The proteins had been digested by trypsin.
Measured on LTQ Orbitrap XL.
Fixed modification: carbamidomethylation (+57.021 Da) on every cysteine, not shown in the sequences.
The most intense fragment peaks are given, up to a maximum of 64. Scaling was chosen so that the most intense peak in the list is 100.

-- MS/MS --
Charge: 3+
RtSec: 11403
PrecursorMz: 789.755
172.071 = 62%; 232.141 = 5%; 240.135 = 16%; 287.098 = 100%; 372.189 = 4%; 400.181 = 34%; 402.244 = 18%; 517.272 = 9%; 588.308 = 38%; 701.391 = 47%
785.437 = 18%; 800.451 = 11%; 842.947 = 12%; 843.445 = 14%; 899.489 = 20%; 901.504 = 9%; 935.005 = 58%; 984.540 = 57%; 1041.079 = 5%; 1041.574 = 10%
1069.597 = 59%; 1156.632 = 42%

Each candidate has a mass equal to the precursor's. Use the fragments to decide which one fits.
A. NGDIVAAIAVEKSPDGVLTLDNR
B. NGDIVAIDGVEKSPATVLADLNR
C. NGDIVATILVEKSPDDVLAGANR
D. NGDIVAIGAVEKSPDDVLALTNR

NGDIVAIDGVEKSPATVLADLNR, listed as B. Number of matched b and y ions: 8 for A, 17 for B, 7 for C and 9 for D.

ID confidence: high
Peak labels: 287.098 b3; 172.071 b2; 1069.597 y10; 935.005 y18 2+; 984.540 y19 2+; 701.391 y6; 1156.632 y11; 588.308 y5; 400.181 b4; 899.489 y17 2+; 402.244 y3; 785.437 y15 2+; 843.445 y16 2+ M+1; 842.947 y16 2+; 800.451 y7; 1041.574 y20 2+ M+1; 901.504 y8; 517.272 y4; 1041.079 y20 2+; 372.189 a4